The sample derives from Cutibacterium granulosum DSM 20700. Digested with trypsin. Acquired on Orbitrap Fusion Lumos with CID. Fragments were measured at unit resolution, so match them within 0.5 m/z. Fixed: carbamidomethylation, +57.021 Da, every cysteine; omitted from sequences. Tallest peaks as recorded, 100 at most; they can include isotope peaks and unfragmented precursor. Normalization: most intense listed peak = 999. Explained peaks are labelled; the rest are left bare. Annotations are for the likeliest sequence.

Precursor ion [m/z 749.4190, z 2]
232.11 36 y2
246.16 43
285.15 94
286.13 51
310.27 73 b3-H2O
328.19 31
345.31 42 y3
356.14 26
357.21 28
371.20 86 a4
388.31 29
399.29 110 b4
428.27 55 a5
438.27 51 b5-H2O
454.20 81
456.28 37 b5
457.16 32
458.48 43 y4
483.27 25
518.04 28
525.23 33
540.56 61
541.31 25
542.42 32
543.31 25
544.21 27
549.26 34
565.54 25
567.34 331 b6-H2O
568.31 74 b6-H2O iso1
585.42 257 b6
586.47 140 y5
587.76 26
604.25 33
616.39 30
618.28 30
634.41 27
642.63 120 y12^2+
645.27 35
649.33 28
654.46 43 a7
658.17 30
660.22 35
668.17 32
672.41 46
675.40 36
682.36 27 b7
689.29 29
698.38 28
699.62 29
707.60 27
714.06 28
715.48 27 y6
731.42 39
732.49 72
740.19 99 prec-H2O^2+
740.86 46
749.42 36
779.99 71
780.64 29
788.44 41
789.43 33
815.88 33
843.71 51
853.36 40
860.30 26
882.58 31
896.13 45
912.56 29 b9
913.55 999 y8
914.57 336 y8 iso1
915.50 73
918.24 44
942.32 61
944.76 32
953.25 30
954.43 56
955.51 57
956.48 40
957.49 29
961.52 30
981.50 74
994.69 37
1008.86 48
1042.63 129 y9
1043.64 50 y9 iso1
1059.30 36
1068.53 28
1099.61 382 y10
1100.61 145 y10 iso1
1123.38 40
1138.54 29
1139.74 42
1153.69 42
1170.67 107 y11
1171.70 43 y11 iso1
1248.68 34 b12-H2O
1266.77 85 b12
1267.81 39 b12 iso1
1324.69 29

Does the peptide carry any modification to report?
No.

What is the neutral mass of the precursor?
1496.823 Da = 2 × (m/z − 1.00728).

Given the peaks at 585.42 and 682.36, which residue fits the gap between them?
Observed 96.94, residue mass 97.05, matched to proline (P).

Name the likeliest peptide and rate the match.
LTLAGEPTEQLLGR, probability 99%

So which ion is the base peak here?
The ion at m/z 913.55 is y8, corresponding to the last 8 residues (PTEQLLGR), charge 1+.